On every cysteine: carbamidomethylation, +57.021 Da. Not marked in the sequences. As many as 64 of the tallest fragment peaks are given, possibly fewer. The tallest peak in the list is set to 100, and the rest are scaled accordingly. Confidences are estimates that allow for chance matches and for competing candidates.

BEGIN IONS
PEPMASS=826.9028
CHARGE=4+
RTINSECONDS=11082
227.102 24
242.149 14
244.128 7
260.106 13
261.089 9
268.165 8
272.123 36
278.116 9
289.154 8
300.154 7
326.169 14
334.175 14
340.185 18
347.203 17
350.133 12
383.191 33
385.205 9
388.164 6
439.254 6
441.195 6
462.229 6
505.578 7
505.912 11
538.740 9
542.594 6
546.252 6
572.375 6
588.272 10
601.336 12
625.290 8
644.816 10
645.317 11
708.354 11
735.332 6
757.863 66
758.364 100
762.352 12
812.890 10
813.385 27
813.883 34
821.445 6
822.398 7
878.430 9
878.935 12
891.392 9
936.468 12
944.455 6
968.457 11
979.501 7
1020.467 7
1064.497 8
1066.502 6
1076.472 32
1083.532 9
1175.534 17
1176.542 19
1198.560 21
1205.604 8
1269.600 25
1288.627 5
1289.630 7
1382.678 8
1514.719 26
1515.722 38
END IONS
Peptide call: GIYPAVDPLDSTSTMLQPEIVGQEHYDTAR picked at isotope +1 (very likely)
Mods: none
Explained intensity: 66%
Neutral mass: 3303.582 Da (M+1 peak)
Identified fragments:
y3: 347.203
y4: 462.229
y5: 625.290
y6: 762.352
y7: 891.392
y9: 1076.472
y9²⁺: 538.740
y10: 1175.534
y10²⁺: 588.272
y11: 1288.627
y11²⁺: 644.816
y13: 1514.719
y13²⁺: 757.863
y13³⁺: 505.578
y15²⁺: 878.430
b3: 334.175
b6: 601.336
y14-H2O²⁺: 812.890
y14-NH3²⁺: 813.385
p-NH3⁴⁺: 822.398
internal-PAV: 268.165
internal-DPL: 326.169
internal-PEI: 340.185
internal-PAVD: 383.191
internal-PEIV: 439.254
internal-DPLD: 441.195
y13³⁺ iso1: 505.912
y11²⁺ iso1: 645.317
y13²⁺ iso1: 758.364
y14-NH3²⁺ iso1: 813.883
y15²⁺ iso1: 878.935
y10 iso1: 1176.542
y11 iso1: 1289.630
y13 iso1: 1515.722

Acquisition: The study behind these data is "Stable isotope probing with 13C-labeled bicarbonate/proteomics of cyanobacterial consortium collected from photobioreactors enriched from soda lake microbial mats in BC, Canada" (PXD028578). Sample details: organism: cyanobacterial consortium (Candidatus Phormidium alkaliphilum with heterotrophic bacteria); material: cell pellet; treatment: 13C-bicarbonate (2% 13C); setting: stirred photobioreactor, 16:8 h light:dark. The proteins had been digested by trypsin. Spectra were recorded on Q Exactive using HCD fragmentation.